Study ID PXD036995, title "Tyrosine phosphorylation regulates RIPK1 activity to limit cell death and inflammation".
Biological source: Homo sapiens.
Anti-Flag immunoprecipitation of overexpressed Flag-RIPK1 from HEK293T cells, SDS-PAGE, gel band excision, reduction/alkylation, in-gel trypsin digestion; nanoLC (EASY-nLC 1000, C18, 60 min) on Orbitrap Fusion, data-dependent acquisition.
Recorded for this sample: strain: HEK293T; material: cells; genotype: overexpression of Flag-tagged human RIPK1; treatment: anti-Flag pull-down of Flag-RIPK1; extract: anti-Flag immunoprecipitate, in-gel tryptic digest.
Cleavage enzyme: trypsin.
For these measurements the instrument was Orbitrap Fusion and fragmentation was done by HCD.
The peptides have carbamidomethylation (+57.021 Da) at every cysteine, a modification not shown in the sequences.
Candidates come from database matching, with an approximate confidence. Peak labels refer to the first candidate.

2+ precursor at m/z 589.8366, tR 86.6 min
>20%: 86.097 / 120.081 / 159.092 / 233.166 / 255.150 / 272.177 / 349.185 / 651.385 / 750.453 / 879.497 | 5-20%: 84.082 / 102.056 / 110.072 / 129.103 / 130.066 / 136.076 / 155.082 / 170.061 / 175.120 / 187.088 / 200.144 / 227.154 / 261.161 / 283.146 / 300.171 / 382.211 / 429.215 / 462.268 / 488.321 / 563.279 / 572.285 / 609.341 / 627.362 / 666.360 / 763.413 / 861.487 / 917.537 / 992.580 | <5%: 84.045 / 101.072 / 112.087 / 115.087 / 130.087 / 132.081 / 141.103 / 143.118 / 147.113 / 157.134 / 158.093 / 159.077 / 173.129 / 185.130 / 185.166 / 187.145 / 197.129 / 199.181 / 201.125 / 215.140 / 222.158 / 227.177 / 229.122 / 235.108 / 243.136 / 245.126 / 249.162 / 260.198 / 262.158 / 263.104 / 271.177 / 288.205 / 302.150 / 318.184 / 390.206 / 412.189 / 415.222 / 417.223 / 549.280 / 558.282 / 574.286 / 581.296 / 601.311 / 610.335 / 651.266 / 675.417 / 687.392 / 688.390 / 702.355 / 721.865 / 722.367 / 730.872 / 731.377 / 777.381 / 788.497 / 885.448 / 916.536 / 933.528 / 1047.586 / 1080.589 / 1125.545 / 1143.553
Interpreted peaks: 175.120 -> y1 +R, 288.205 -> y2 +L, 488.321 -> y4 +SL, 651.385 -> y5 +Y, 750.453 -> y6 +V, 879.497 -> y7 +E, 992.580 -> y8 +I, 300.171 -> b2 +WI, 429.215 -> b3 +E, 158.093 -> y1-NH3, 271.177 -> y2-NH3, 861.487 -> y7-H2O, 272.177 -> a2, 173.129 -> SL-CO internal, 199.181 -> LL-CO internal, 201.125 -> SL internal, 215.140 -> IE-CO internal, 227.177 -> LL internal, 243.136 -> IE internal, 84.045 -> imm(E-H2O), 86.097 -> imm(L/I), 102.056 -> imm(E), 112.087 -> imm(R-NH3), 136.076 -> imm(Y), 159.092 -> imm(W)
Ranking:
1) WIEVYSLLR	99%
PTMs: none
Elemental formula: C57H87N13O14
Theoretical neutral mass: 1177.6495 Da
Matched intensity: 49%
Bond coverage: 7 of 8
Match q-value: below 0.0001
From protein: Lysine-specific demethylase 3A (KDM3A, Q9Y4C1)
Position in protein: 77-85
Species: Homo sapiens